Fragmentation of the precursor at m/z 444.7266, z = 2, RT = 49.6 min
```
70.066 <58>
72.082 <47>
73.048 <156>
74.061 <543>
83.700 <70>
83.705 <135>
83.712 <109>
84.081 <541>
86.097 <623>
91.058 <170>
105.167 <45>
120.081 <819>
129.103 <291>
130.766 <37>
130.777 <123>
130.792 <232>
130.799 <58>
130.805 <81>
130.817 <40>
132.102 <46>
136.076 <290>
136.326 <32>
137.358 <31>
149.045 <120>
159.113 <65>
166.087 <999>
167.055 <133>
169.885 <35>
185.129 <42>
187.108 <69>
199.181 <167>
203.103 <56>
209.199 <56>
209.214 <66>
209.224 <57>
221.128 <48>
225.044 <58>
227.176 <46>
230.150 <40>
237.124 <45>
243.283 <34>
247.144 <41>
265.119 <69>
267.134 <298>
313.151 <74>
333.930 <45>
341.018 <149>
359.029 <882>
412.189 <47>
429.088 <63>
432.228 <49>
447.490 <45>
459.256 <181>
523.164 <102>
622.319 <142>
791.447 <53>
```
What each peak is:
y1	166.09
y2	267.13
b2	230.15
b5	459.26
b6	622.32
y3-H2O	412.19
b5-H2O++	221.13
imm. T	74.06
imm. K-NH3	84.08
imm. F	120.08
imm. Y	136.08
Match: KTGTAYTF (confidence 0.95)
Elemental formula: C41H61N9O13
Theoretical neutral mass: 887.4389 Da
Precursor error: -0.3 ppm
Explained intensity: 44%
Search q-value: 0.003
From protein: Probable ATP-dependent RNA helicase DDX5 (DDX5, P17844)
Measured neutral mass: 887.439 Da
Order not shown by the fragments: K1-T2, G3-A5

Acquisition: Origin (species): Homo sapiens. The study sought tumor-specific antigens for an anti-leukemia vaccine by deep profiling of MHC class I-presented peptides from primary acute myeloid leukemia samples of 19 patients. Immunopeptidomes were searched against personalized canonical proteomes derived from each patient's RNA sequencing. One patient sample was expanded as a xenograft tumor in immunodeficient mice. About 98 million thawed leukemic blasts were snap-frozen. MHC class I peptides were immunopurified and analysed by label-free LC-MS/MS on a Q Exactive HF, mostly in two technical replicates per sample. Experimental condition: material: leukemic blasts; clinical group: acute myeloid leukemia; extract: MHC class I peptides. Note that the peptides were measured with no protease digestion. Mass spectrometer: Q Exactive HF.